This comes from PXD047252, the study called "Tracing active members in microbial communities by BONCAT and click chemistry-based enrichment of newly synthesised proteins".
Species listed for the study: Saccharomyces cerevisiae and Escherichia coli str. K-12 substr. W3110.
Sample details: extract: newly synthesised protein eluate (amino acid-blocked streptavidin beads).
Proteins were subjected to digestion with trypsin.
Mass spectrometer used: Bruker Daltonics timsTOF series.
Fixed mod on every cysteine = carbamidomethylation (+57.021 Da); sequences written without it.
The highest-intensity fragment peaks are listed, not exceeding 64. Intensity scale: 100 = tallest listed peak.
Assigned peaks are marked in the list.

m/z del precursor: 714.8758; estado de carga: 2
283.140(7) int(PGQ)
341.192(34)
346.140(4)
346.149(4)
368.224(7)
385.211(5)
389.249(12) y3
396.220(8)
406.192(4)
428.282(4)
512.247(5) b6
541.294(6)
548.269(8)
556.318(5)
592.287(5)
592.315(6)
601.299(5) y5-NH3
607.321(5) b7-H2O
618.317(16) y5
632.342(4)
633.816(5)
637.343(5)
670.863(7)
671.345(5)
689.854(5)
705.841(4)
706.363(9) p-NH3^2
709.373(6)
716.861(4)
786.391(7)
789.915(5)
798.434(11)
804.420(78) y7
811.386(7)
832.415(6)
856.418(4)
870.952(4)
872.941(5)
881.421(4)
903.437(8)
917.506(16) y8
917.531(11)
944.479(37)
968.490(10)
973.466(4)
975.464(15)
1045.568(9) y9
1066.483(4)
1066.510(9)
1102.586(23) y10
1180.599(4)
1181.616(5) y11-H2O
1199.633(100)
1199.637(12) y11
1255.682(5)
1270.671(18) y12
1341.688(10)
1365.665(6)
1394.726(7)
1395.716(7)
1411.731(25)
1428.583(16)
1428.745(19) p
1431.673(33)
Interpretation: ASAPGQISVNDLRT
Confidence: 99%
Mods: none; Calculated mass: 1427.7369 Da; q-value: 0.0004; From protein: 3-dehydroquinate dehydratase (aroD, Q8X5X7); Organism: Escherichia coli; Termini: one end was not made by the enzyme; Order taken from the database: A1-S2, S8-V9, N10-D11, L12-T14